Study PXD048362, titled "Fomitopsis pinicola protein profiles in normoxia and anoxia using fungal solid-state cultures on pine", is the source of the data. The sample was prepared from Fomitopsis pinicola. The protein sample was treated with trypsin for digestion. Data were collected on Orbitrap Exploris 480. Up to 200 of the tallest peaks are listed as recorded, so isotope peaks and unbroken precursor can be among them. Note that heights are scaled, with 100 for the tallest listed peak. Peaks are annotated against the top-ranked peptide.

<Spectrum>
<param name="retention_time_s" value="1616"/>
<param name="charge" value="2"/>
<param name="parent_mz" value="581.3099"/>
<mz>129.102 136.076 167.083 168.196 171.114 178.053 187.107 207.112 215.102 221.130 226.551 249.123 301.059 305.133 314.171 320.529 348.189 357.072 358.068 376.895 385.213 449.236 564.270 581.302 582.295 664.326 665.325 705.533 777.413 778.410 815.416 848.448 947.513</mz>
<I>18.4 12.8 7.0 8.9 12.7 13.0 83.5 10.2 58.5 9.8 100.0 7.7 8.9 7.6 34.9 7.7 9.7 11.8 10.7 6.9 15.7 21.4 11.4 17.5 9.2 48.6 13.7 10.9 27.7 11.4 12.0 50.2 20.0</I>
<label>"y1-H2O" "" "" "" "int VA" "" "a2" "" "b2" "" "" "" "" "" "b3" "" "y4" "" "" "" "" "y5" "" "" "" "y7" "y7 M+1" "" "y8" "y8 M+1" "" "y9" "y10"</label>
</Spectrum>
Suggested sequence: DVVAISQTGSGK (prob. 99%)
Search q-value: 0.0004 | Observed mass: 1160.605 Da | Residues whose order the peaks leave open: D1-V2, S6-Q7, G9-K12